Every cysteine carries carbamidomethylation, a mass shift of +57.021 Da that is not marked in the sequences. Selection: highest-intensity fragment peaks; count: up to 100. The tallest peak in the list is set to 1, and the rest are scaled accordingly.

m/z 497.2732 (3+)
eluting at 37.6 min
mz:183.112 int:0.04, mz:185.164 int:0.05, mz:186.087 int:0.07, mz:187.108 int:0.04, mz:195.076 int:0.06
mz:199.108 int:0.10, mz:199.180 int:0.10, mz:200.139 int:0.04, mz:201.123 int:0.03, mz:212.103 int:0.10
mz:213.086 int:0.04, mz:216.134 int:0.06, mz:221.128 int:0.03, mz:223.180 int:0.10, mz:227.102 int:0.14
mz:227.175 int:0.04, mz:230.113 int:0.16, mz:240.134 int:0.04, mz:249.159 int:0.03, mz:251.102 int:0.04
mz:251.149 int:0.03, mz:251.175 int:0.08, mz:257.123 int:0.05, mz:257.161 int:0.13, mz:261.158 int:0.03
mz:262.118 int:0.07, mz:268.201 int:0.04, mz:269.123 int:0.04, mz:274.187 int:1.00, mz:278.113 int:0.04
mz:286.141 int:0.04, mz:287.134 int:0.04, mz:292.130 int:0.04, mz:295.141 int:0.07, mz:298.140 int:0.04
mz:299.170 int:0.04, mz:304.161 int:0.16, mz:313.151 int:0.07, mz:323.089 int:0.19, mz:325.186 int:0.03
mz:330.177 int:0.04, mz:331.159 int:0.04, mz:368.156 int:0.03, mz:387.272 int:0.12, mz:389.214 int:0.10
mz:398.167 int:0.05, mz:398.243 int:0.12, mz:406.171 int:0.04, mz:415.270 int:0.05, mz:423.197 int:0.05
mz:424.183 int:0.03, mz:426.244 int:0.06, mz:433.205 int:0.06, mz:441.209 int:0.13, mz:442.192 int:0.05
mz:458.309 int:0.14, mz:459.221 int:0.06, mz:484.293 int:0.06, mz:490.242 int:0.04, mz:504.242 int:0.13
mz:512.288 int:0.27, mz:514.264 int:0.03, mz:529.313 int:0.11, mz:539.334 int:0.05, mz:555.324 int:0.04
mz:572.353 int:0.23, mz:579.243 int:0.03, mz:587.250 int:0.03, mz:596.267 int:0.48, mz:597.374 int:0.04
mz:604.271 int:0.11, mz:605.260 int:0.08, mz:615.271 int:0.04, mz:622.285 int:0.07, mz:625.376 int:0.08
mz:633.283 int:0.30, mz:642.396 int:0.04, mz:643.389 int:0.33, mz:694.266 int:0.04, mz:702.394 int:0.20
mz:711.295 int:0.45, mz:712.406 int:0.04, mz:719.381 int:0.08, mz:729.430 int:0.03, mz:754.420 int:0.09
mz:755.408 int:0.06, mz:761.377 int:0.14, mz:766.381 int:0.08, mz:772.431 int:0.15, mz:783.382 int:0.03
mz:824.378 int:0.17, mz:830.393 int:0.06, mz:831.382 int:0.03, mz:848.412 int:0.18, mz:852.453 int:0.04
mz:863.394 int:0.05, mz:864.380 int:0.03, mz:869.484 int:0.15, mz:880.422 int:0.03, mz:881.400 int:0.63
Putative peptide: (+26.02)-KLFNLSKEDDVR, probability 70%
Observed mass: 1488.798 Da
Peaks accounted for:
* 251.175 = b2-NH3
* 257.161 = y2-NH3
* 268.201 = b2
* 274.187 = y2
* 387.272 = a3
* 389.214 = y3
* 398.243 = b3-NH3
* 415.270 = b3
* 504.242 = y4
* 512.288 = b4-NH3
* 529.313 = b4
* 615.271 = y5-H2O
* 625.376 = b5-NH3
* 633.283 = y5
* 642.396 = b5
* 712.406 = b6-NH3
* 729.430 = b6
* 761.377 = y6
* 830.393 = y7-H2O
* 831.382 = y7-NH3
* 848.412 = y7

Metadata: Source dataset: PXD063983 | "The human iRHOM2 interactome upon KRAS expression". The biological material was derived from Homo sapiens. Experimental condition: material: cells (anti-HA immunoprecipitate); genotype: HA-iRhom2 wild type; treatment: KRAS G12V expression; medium: DMEM high glucose with 10% FBS; extract: anti-HA pull-down, on-bead tryptic digest. The digestion used trypsin. Spectra from Q Exactive, fragmentation method HCD.